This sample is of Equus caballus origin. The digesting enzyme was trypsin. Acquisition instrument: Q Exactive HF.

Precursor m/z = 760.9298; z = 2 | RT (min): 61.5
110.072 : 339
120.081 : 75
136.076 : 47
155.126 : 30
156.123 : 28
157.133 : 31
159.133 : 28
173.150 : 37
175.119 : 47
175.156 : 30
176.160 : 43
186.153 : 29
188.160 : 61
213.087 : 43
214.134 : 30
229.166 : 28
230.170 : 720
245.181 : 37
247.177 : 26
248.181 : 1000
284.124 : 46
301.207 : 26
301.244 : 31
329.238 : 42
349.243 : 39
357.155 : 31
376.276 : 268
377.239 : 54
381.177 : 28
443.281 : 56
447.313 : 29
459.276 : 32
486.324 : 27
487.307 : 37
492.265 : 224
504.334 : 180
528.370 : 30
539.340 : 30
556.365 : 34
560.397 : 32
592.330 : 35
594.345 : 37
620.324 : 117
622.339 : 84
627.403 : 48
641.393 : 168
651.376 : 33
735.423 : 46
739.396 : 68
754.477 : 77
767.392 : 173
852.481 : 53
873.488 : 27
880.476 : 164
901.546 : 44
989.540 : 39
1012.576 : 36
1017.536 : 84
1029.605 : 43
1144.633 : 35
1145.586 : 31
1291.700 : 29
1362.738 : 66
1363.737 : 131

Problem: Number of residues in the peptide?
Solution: 8 residues long.

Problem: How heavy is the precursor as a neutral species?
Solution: Mass (neutral) 1519.845 Da, computed as (m/z − 1.00728) × 2.

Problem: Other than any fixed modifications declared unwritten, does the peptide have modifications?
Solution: Yes, specifically a TMT 6/10/11-plex tag on the N-terminus and a TMT 6/10/11-plex tag on K8.

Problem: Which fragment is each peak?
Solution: {"376.276": "y1 +K(+229.16)", "504.334": "y2 +Q", "641.393": "y3 +H", "754.477": "y4 +L", "901.546": "y5 +F", "1029.605": "y6 +Q", "1144.633": "y7 +D", "377.239": "b1 +(+229.16)-F", "492.265": "b2 +D", "620.324": "b3 +Q", "767.392": "b4 +F", "880.476": "b5 +L", "1017.536": "b6 +H", "1145.586": "b7 +Q", "486.324": "y2-H2O", "487.307": "y2-NH3", "1012.576": "y6-NH3", "349.243": "a1", "592.330": "a3", "739.396": "a4", "852.481": "a5", "989.540": "a6", "110.072": "imm H", "120.081": "imm F", "230.170": "intact tag"}

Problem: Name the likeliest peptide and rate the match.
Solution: (+229.16)-FDQFLHQK(+229.16)
How sure: 0.99